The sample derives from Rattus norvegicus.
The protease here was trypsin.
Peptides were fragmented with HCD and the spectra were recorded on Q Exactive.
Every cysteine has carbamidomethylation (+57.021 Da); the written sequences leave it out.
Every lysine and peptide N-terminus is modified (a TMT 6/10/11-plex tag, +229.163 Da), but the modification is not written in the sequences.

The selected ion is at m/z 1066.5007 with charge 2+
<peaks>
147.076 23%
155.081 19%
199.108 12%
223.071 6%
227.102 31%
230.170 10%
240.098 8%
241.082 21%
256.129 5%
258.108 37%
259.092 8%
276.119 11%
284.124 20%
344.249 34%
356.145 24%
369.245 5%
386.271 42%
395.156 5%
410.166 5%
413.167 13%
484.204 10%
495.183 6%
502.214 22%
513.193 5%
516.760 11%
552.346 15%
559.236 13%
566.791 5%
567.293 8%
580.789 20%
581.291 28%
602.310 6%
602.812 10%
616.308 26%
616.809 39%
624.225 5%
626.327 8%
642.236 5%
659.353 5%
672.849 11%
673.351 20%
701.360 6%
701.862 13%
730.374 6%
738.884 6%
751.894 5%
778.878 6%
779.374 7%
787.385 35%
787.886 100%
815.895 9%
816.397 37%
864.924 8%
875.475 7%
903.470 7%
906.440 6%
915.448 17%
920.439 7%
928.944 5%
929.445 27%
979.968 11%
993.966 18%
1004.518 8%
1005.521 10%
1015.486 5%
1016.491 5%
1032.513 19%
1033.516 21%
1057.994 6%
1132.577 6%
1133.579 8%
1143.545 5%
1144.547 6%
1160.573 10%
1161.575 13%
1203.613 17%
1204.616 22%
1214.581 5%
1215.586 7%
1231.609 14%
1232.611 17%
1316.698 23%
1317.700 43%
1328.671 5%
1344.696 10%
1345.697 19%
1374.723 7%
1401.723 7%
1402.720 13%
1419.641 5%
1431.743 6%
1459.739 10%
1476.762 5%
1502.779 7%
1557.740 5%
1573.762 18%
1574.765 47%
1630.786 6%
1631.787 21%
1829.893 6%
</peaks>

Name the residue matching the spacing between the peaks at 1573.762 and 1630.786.
The distance between the peaks is 57.024, which fits the residue mass of glycine (G), 57.021.

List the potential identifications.
RPCPYEQALGGDGPEEQ (prob. 99%)

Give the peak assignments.
- b1, 386.271
- b8^2+ iso1, 616.809
- y2-H2O, 258.108
- b12^2+, 787.385
- b8^2+, 616.308
- internal PEE, 356.145
- a9, 1316.698
- y1, 147.076
- y4, 502.214
- a8 iso1, 1204.616
- b6 iso1, 1033.516
- internal GPE, 284.124
- b6, 1032.513
- b12, 1573.762
- b8 iso1, 1232.611
- a8, 1203.613
- b8, 1231.609
- y5, 559.236
- b7 iso1, 1161.575
- internal GPEE, 413.167
- y2, 276.119
- b9^2+, 672.849
- b9, 1344.696
- whole tag, 230.170
- b7, 1160.573
- y4-H2O, 484.204
- a6 iso1, 1005.521
- b13^2+, 815.895
- a6, 1004.518
- y2-NH3, 259.092
- b3-NH3, 626.327
- a7 iso1, 1133.579
- b12-NH3^2+ iso1, 779.374
- b10, 1401.723
- b8-NH3 iso1, 1215.586
- a5, 875.475
- b5, 903.470
- b13, 1630.786
- prec-NH3^2+, 1057.994
- b12-NH3^2+, 778.878
- a7, 1132.577
- b7-NH3 iso1, 1144.547
- b10^2+, 701.360
- b15^2+, 928.944
- b6-NH3 iso1, 1016.491
- b7-NH3, 1143.545
- b8-NH3, 1214.581
- b6-NH3, 1015.486

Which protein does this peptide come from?
Protein unc-93 homolog B1 (Unc93b1, A6HYP4), residues 614 to 630.

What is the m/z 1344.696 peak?
m/z 1344.696 = b9; the first 9 residues (RPCPYEQAL), charge 1+.